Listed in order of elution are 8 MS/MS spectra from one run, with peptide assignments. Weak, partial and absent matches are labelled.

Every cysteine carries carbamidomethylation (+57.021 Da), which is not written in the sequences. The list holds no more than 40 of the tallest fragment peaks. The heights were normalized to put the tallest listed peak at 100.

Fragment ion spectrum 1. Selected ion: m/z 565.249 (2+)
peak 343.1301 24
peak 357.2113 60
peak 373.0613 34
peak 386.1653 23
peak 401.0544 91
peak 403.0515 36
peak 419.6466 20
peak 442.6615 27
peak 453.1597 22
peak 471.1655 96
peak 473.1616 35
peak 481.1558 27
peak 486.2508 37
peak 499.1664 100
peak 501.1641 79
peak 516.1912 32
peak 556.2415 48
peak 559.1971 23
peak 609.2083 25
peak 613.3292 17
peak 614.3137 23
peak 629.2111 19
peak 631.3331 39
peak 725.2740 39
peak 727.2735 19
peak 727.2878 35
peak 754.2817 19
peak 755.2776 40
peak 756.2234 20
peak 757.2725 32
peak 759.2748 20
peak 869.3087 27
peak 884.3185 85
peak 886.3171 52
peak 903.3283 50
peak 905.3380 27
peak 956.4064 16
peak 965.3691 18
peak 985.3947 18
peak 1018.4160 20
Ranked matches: unidentified
Observed mass: 1128.483 Da

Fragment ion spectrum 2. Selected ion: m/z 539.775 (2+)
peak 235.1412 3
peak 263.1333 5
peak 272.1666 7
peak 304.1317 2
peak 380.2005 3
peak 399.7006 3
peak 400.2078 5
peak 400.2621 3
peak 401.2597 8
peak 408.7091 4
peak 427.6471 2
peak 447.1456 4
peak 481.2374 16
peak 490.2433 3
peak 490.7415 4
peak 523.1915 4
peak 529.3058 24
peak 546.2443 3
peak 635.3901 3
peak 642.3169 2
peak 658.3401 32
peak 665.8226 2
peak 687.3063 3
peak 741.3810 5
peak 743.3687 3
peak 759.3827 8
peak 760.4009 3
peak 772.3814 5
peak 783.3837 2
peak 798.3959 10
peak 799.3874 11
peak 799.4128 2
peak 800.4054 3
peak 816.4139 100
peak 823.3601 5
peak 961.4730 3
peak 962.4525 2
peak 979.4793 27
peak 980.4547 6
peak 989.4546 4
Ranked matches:
  VYGTEEKPR: 99%
Formula: C47H75N13O16 | Theoretical neutral mass: 1077.5455 Da | Explained intensity: 79% | Observed mass: 1077.535 Da | Peptide ends: one end was not made by the enzyme | Order not shown by the fragments: P8-R9
Peak annotations:
peak 235.1412 3 a2
peak 263.1333 5 b2
peak 272.1666 7 y2
peak 304.1317 2 ?
peak 380.2005 3 y6^2+
peak 399.7006 3 y7-H2O^2+
peak 400.2078 5 ?
peak 400.2621 3 y3
peak 401.2597 8 ?
peak 408.7091 4 y7^2+
peak 427.6471 2 ?
peak 447.1456 4 ?
peak 481.2374 16 y8-H2O^2+
peak 490.2433 3 y8^2+
peak 490.7415 4 y8^2+ isotope
peak 523.1915 4 ?
peak 529.3058 24 y4
peak 546.2443 3 ?
peak 635.3901 3 ?
peak 642.3169 2 ?
peak 658.3401 32 y5
peak 665.8226 2 ?
peak 687.3063 3 ?
peak 741.3810 5 y6-H2O
peak 743.3687 3 ?
peak 759.3827 8 y6
peak 760.4009 3 ?
peak 772.3814 5 ?
peak 783.3837 2 ?
peak 798.3959 10 y7-H2O
peak 799.3874 11 y7-NH3
peak 799.4128 2 ?
peak 800.4054 3 ?
peak 816.4139 100 y7
peak 823.3601 5 ?
peak 961.4730 3 y8-H2O
peak 962.4525 2 y8-NH3
peak 979.4793 27 y8
peak 980.4547 6 ?
peak 989.4546 4 ?

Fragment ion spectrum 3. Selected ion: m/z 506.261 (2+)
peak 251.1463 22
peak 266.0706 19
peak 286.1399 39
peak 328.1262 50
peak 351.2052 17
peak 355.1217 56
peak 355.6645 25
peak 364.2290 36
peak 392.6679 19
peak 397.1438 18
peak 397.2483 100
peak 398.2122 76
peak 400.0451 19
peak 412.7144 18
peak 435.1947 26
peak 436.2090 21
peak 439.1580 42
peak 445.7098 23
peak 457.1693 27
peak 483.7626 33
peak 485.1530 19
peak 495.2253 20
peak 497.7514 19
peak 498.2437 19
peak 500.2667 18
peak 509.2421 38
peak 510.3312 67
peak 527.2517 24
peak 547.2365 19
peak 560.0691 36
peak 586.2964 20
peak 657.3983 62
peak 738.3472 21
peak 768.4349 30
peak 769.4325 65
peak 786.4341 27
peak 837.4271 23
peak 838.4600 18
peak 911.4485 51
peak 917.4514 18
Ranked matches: no confident match
Observed mass: 1010.507 Da

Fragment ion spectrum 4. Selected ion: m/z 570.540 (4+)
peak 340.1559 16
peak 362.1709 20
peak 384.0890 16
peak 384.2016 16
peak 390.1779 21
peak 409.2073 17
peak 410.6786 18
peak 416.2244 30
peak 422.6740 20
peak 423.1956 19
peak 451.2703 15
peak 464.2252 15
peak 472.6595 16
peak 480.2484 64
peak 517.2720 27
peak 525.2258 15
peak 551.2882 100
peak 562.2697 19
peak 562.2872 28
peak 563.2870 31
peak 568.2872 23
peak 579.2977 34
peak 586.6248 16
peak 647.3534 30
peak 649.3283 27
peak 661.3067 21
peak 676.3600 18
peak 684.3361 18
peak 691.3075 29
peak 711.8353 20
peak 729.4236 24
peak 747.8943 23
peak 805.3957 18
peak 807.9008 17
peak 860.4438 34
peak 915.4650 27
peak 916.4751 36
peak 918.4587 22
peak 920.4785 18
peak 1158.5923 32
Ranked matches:
  VAFQNPQTHVIENLHAAAYR: 90%
Formula: C102H155N31O29 | Theoretical neutral mass: 2278.1607 Da | Explained intensity: 34% | Observed mass: 2278.131 Da | Peptide ends: one end was not made by the enzyme | Order not shown by the fragments: V1-N5, P6-Q7, T8-V10, I11-E12, N13-H15, A18-R20
Peak annotations:
peak 340.1559 16 QNP internal
peak 362.1709 20 ?
peak 384.0890 16 ?
peak 384.2016 16 ?
peak 390.1779 21 ?
peak 409.2073 17 y3
peak 410.6786 18 ?
peak 416.2244 30 ?
peak 422.6740 20 ?
peak 423.1956 19 ?
peak 451.2703 15 ?
peak 464.2252 15 ?
peak 472.6595 16 ?
peak 480.2484 64 y4
peak 517.2720 27 ?
peak 525.2258 15 ?
peak 551.2882 100 y5
peak 562.2697 19 ?
peak 562.2872 28 ?
peak 563.2870 31 PQTHV internal
peak 568.2872 23 ?
peak 579.2977 34 y10^2+
peak 586.6248 16 ?
peak 647.3534 30 ?
peak 649.3283 27 ?
peak 661.3067 21 ?
peak 676.3600 18 ?
peak 684.3361 18 ?
peak 691.3075 29 ?
peak 711.8353 20 ?
peak 729.4236 24 ?
peak 747.8943 23 y13^2+
peak 805.3957 18 ?
peak 807.9008 17 ?
peak 860.4438 34 y15^2+
peak 915.4650 27 y8
peak 916.4751 36 ?
peak 918.4587 22 ?
peak 920.4785 18 ?
peak 1158.5923 32 ?

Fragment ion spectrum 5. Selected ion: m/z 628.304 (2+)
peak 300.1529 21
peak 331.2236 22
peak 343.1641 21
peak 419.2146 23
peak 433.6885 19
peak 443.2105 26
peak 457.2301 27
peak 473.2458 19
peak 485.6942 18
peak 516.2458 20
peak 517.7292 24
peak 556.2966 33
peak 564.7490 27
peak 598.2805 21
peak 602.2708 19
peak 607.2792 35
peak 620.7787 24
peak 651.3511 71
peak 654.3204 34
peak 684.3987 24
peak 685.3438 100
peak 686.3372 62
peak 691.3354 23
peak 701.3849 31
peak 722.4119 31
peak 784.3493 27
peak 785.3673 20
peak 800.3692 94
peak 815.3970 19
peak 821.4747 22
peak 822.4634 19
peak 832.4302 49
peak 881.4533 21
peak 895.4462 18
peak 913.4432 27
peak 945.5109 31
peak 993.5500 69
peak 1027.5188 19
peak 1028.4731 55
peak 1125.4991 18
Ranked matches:
  LNDLDELMHR: 99%
Formula: C52H86N16O18S | Theoretical neutral mass: 1254.6027 Da | Explained intensity: 33% | Observed mass: 1254.593 Da | Peptide ends: one end was not made by the enzyme | Order not shown by the fragments: L1-N2, M8-R10
Peak annotations:
peak 300.1529 21 ?
peak 331.2236 22 ?
peak 343.1641 21 b3
peak 419.2146 23 ?
peak 433.6885 19 ?
peak 443.2105 26 y3
peak 457.2301 27 y7^2+
peak 473.2458 19 ?
peak 485.6942 18 ?
peak 516.2458 20 ?
peak 517.7292 24 ?
peak 556.2966 33 y4
peak 564.7490 27 ?
peak 598.2805 21 ?
peak 602.2708 19 ?
peak 607.2792 35 ?
peak 620.7787 24 ?
peak 651.3511 71 ?
peak 654.3204 34 ?
peak 684.3987 24 ?
peak 685.3438 100 y5
peak 686.3372 62 ?
peak 691.3354 23 ?
peak 701.3849 31 ?
peak 722.4119 31 ?
peak 784.3493 27 ?
peak 785.3673 20 ?
peak 800.3692 94 y6
peak 815.3970 19 ?
peak 821.4747 22 ?
peak 822.4634 19 ?
peak 832.4302 49 ?
peak 881.4533 21 ?
peak 895.4462 18 y7-H2O
peak 913.4432 27 y7
peak 945.5109 31 ?
peak 993.5500 69 ?
peak 1027.5188 19 ?
peak 1028.4731 55 y8
peak 1125.4991 18 y9-NH3

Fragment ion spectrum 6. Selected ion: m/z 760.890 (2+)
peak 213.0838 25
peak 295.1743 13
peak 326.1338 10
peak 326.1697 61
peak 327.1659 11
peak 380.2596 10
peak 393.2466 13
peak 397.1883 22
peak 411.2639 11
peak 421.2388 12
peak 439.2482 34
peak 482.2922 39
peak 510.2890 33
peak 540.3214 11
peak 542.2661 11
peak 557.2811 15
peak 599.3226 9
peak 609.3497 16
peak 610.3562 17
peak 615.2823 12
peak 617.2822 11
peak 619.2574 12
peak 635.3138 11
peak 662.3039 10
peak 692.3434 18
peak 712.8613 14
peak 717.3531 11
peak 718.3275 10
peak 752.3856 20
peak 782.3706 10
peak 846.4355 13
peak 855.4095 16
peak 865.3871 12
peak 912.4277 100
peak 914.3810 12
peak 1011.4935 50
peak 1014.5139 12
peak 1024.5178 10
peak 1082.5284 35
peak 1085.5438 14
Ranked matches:
  PDLLAVGYGHFGFK: 99%
Formula: C74H105N17O18 | Theoretical neutral mass: 1519.7823 Da | Explained intensity: 60% | Observed mass: 1519.765 Da | Peptide ends: one end was not made by the enzyme | Order not shown by the fragments: P1-D2, H10-K14
Peak annotations:
peak 213.0838 25 b2
peak 295.1743 13 ?
peak 326.1338 10 ?
peak 326.1697 61 b3
peak 327.1659 11 ?
peak 380.2596 10 ?
peak 393.2466 13 ?
peak 397.1883 22 ?
peak 411.2639 11 ?
peak 421.2388 12 b4-H2O
peak 439.2482 34 b4
peak 482.2922 39 a5
peak 510.2890 33 b5
peak 540.3214 11 ?
peak 542.2661 11 ?
peak 557.2811 15 ?
peak 599.3226 9 ?
peak 609.3497 16 b6
peak 610.3562 17 ?
peak 615.2823 12 ?
peak 617.2822 11 ?
peak 619.2574 12 ?
peak 635.3138 11 y5
peak 662.3039 10 ?
peak 692.3434 18 y6
peak 712.8613 14 ?
peak 717.3531 11 ?
peak 718.3275 10 ?
peak 752.3856 20 p-NH3^2+
peak 782.3706 10 ?
peak 846.4355 13 ?
peak 855.4095 16 y7
peak 865.3871 12 ?
peak 912.4277 100 y8
peak 914.3810 12 ?
peak 1011.4935 50 y9
peak 1014.5139 12 ?
peak 1024.5178 10 ?
peak 1082.5284 35 y10
peak 1085.5438 14 ?

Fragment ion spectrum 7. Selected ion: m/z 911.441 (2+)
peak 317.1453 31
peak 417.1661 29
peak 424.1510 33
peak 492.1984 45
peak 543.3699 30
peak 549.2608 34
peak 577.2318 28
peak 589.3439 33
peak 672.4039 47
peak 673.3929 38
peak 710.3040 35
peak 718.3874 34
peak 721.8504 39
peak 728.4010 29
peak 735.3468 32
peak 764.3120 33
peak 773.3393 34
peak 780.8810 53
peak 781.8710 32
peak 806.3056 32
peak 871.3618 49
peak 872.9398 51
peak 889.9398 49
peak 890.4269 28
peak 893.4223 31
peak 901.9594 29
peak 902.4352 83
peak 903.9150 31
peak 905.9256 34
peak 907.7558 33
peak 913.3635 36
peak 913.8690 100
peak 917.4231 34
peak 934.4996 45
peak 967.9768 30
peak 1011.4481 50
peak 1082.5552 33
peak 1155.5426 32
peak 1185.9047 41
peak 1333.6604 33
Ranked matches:
  NFTQSYFDFSKPGIK[Carbamyl]: 35%
  none of these: 65%
Observed mass: 1820.867 Da
Peak annotations:
peak 317.1453 31 TQS internal
peak 417.1661 29 ?
peak 424.1510 33 ?
peak 492.1984 45 ?
peak 543.3699 30 ?
peak 549.2608 34 ?
peak 577.2318 28 ?
peak 589.3439 33 ?
peak 672.4039 47 y6
peak 673.3929 38 ?
peak 710.3040 35 ?
peak 718.3874 34 ?
peak 721.8504 39 y12-NH3^2+
peak 728.4010 29 ?
peak 735.3468 32 ?
peak 764.3120 33 ?
peak 773.3393 34 ?
peak 780.8810 53 y13^2+
peak 781.8710 32 ?
peak 806.3056 32 ?
peak 871.3618 49 b7-NH3
peak 872.9398 51 ?
peak 889.9398 49 ?
peak 890.4269 28 ?
peak 893.4223 31 ?
peak 901.9594 29 ?
peak 902.4352 83 p-H2O^2+
peak 903.9150 31 ?
peak 905.9256 34 ?
peak 907.7558 33 ?
peak 913.3635 36 ?
peak 913.8690 100 ?
peak 917.4231 34 ?
peak 934.4996 45 y8
peak 967.9768 30 ?
peak 1011.4481 50 ?
peak 1082.5552 33 ?
peak 1155.5426 32 ?
peak 1185.9047 41 ?
peak 1333.6604 33 ?

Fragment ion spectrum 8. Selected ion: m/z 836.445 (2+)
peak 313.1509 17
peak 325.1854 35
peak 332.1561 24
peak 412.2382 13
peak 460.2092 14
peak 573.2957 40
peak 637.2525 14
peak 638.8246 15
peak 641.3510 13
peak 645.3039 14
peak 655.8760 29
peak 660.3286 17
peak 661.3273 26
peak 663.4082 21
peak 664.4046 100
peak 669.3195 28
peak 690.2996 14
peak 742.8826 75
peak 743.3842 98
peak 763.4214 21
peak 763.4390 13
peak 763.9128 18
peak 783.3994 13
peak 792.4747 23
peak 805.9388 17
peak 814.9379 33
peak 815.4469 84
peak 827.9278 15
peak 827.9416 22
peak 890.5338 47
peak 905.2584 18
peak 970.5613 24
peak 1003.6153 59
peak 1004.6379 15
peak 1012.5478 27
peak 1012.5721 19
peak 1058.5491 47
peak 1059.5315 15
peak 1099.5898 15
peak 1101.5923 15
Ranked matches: not identified
Observed mass: 1670.875 Da

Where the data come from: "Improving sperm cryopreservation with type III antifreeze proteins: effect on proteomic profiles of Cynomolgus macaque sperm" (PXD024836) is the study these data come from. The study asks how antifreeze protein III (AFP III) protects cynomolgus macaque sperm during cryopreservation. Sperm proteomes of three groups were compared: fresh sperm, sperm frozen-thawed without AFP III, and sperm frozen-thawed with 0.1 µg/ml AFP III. Conditions of this sample: organism: Macaca fascicularis; material: sperm. The protease here was trypsin. For these measurements the instrument was timsTOF Pro.